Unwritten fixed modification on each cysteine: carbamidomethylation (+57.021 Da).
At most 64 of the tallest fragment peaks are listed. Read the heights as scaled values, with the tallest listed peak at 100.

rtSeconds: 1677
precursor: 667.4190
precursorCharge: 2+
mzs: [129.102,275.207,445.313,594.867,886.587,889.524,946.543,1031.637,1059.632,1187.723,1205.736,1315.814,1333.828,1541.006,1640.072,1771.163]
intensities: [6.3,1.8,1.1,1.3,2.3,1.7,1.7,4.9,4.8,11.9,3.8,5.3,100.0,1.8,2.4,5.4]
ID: RIYSQKIGIKK - 90%
Mods: none
Chemical formula: C61H108N18O15
Explained intensity: 86%
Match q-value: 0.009
Order taken from the database: R1-I7
Fragment assignments: 275.21: y2, 445.31: y4, 889.52: b7, 946.54: b8, 1059.63: b9, 1187.72: b10, 129.10: y1-H2O, 1031.64: a9, 1333.83: precursor

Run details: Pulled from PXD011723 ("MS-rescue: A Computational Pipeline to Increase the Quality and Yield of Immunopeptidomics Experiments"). The biological material was derived from Homo sapiens. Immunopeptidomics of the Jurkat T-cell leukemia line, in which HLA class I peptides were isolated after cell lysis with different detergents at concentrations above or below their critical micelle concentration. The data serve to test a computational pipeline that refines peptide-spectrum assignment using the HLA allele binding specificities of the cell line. Prep note: protease digestion skipped. The mass spectrometer used for acquisition was Orbitrap Fusion Lumos.